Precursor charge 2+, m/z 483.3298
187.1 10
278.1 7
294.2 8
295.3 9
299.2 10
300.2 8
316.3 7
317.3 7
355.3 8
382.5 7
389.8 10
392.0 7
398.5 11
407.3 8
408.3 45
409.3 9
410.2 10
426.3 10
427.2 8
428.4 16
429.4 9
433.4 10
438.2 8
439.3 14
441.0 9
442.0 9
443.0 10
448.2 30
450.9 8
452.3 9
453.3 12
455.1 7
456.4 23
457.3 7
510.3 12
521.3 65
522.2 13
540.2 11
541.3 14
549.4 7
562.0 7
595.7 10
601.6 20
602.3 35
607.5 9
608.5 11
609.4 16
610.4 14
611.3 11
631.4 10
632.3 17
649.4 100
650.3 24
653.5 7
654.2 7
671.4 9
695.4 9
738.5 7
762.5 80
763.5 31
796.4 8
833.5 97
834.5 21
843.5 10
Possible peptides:
1. K[Label:2H(4)]AIQIINR[Label:13C(6)] [99%]
PTMs: a SILAC label on K1 and a heavy SILAC label on R8; Molecular formula: C36[13C]6H74[2H]4N14O11; Calculated mass: 964.6427 Da; Mass error: +2.4 ppm; Intensity explained: 52%; Bond coverage: 6 of 7; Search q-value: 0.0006; Protein: Serine/threonine-protein kinase mTOR (MTOR, P42345); Location: 2496-2503; Species: Homo sapiens; Neutral mass: 964.645 Da; Residues whose order the peaks leave open: N7-R8
Assigned peaks:
295.3: y2 +NR[Label:13C(6)]
408.3: y3 +I
521.3: y4 +I
649.4: y5 +Q
762.5: y6 +I
833.5: y7 +A
317.3: b3 +K[Label:2H(4)]AI
671.4: b6 +QII
278.1: y2-NH3
187.1: b2-NH3
299.2: b3-H2O
541.3: b5-NH3
653.5: b6-H2O
409.3: y3 M+1
522.2: y4 M+1
650.3: y5 M+1
763.5: y6 M+1
834.5: y7 M+1

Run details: Derived from Homo sapiens. Digest: trypsin. The mass spectrometer used was LTQ Orbitrap Velos, with CID as the fragmentation method. Fragment tolerance: 0.5 m/z.